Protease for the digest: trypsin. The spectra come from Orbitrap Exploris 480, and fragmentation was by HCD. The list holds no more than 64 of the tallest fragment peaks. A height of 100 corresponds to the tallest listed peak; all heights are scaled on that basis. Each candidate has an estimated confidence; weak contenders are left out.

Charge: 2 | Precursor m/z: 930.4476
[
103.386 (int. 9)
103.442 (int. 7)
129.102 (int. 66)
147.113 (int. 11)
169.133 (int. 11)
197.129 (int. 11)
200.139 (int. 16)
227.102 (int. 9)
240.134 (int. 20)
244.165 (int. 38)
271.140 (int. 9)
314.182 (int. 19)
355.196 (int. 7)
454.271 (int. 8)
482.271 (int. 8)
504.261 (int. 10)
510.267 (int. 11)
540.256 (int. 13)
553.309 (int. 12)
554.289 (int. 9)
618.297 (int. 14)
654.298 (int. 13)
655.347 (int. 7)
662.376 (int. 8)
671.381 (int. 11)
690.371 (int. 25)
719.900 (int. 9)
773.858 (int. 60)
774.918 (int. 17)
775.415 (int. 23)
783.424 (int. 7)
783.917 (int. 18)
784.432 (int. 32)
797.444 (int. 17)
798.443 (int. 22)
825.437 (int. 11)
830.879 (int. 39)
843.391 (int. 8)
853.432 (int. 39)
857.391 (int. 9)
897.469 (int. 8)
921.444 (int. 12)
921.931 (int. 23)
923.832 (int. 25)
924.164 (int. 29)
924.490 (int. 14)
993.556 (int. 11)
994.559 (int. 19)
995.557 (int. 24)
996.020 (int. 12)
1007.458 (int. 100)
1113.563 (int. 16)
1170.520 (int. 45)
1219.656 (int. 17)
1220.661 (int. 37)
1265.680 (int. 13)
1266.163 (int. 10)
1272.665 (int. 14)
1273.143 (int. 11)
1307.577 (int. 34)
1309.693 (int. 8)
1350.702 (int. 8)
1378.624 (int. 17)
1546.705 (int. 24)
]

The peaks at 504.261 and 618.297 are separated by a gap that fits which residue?
gap=114.036; residue=asparagine (N); residue mass=114.043

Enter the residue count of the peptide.
The peptide has 17 residues.

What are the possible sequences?
AKNPAAHYPYENGGGWK (confidence 99%)

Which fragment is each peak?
{"y1-H2O": 129.102, "y1": 147.113, "b2": 200.139, "internal PAA": 240.134, "b3": 314.182, "b5": 482.271, "y5": 504.261, "internal PAAHY": 540.256, "b6": 553.309, "y6": 618.297, "y11^2": 654.298, "a7": 662.376, "b7": 690.371, "y14^2": 773.858, "a8": 825.437, "y15^2": 830.879, "b8": 853.432, "b16^2": 857.391, "parent-H2O^2": 921.444, "parent-NH3^2": 921.931, "y9": 1007.458, "y10": 1170.520, "y11": 1307.577, "y12": 1378.624, "y14": 1546.705}

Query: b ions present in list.
b2, b3, b5, b6, b7, b8 and b16.

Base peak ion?
The peak at m/z 1007.458 belongs to y9, i.e. the last 9 residues (PYENGGGWK), charge 1+.

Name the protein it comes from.
Peptidase M43 pregnancy-associated plasma-A domain-containing protein (Amuc_1119, B2UR60), residues 107 to 123.

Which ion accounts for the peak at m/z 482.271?
At m/z 482.271: b5, corresponding to the first 5 residues (AKNPA), charge 1+.